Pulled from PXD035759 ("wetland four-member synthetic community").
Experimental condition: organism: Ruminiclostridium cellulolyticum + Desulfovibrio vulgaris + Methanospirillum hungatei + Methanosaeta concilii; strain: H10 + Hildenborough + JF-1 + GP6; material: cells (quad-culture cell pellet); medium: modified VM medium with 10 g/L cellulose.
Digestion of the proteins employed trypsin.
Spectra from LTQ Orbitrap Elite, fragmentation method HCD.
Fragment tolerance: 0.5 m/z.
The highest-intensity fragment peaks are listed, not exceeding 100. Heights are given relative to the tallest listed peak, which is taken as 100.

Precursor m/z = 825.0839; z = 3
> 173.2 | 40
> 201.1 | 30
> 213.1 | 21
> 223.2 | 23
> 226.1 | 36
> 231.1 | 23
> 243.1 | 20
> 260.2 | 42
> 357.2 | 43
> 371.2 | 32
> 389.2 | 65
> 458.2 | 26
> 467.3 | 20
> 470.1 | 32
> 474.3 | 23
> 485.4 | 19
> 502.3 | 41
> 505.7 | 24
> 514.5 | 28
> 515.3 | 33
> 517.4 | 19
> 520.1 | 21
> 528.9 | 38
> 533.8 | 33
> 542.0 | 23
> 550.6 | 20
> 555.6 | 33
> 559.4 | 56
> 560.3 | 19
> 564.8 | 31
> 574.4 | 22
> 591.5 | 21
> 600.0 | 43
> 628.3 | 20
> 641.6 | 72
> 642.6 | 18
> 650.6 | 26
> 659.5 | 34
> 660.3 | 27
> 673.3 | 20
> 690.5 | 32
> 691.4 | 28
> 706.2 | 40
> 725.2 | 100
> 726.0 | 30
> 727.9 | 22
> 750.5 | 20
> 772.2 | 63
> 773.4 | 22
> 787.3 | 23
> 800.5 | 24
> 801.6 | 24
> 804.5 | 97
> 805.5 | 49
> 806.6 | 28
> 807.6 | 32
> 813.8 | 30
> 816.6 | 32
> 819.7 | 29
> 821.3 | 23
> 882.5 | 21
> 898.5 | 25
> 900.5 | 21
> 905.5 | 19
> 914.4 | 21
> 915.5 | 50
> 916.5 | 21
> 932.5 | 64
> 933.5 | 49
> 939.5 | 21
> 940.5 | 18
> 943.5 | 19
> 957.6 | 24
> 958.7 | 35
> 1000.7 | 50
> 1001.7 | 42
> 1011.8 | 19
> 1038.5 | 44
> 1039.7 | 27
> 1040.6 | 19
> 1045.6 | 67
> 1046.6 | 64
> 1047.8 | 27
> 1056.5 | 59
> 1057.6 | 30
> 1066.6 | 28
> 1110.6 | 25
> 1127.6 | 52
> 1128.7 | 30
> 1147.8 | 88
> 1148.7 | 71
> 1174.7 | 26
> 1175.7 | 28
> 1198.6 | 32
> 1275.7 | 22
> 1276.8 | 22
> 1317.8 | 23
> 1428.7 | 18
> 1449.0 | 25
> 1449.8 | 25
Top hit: ETFASHVQGVAATELQNMGLELK
Est. probability: 99%
Other candidates: none
PTMs: none; Elemental formula: C107H173N29O36S; Monoisotopic mass: 2472.2319 Da; Error: -0.8 ppm; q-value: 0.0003; Organism: Ruminiclostridium cellulolyticum; Precursor neutral mass: 2472.230 Da
Peak identities:
260.2: y2
389.2: y3
502.3: y4
559.4: y5
690.5: y6
804.5: y7
932.5: y8
1045.6: y9
1174.7: y10
1275.7: y11
231.1: b2
673.3: b6
900.5: b8
1056.5: b10
528.9: b10^2
1127.6: b11
1198.6: b12
600.0: b12^2
650.6: b13^2
1428.7: b14
914.4: y8-H2O
213.1: b2-H2O
882.5: b8-H2O
939.5: b9-H2O
1038.5: b10-H2O
560.3: y5 13C
805.5: y7 13C
1039.7: b10-H2O 13C
1057.6: b10 13C
1128.7: b11 13C
1276.8: y11 13C